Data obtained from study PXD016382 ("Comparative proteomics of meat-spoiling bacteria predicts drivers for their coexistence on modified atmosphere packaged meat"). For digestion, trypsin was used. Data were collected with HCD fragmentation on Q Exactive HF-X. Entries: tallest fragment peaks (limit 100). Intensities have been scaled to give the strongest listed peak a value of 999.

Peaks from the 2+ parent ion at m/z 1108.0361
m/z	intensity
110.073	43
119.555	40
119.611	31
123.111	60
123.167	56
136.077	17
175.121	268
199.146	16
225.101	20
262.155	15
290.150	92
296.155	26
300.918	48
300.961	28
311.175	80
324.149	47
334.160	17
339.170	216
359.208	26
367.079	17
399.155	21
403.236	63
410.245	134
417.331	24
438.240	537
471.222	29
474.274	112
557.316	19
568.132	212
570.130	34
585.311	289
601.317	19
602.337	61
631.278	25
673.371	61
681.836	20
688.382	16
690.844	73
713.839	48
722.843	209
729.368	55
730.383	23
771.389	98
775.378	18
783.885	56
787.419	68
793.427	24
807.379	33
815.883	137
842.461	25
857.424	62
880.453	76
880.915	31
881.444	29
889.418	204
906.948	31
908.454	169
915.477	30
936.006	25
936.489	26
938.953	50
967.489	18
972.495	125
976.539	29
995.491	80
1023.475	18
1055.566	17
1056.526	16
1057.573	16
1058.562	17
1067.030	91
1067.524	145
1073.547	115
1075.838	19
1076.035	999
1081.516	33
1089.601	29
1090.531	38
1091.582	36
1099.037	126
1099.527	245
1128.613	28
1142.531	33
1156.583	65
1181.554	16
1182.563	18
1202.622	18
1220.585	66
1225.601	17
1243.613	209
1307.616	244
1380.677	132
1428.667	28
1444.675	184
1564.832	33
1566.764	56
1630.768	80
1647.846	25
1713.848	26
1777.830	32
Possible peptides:
1. [Gln->pyro-Glu]-QNIVFWHSM[Oxidation]TGQNAQAIDR: very high
Formula: C96H143N29O30S
Share of listed intensity explained: 79%
Bond coverage: 16 of 18
Measured neutral mass: 2214.058 Da
Order taken from the database: Q1-I3
Interpreted peaks:
175.121  y_1
290.150  y_2
403.236  y_3
474.274  y_4
602.337  y_5
673.371  y_6
787.419  y_7
915.477  y_8
972.495  y_9
1073.547  y_10
1220.585  y_11
1307.616  y_12
1444.675  y_13
722.843  y_13²⁺
1630.768  y_14
815.883  y_14²⁺
1777.830  y_15
889.418  y_15²⁺
938.953  y_16²⁺
339.170  b_3
438.240  b_4
585.311  b_5
771.389  b_6
908.454  b_7
995.491  b_8
1142.531  b_9
1428.667  b_12
807.379  b_14²⁺
1056.526  y_10-NH3
1156.583  y_11-CH4SO
1243.613  y_12-CH4SO
1380.677  y_13-CH4SO
690.844  y_13-CH4SO²⁺
713.839  y_13-H2O²⁺
1566.764  y_14-CH4SO
783.885  y_14-CH4SO²⁺
857.424  y_15-CH4SO²⁺
311.175  a_3
410.245  a_4
557.316  a_5
880.453  a_7
967.489  a_8
1076.035  precursor-CH4SO²⁺
1099.037  precursor-H2O²⁺
1099.527  precursor-NH3²⁺
225.101  internal HS
296.155  internal WH-CO
324.149  internal WH
334.160  internal FW
471.222  internal FWH
110.073  H immonium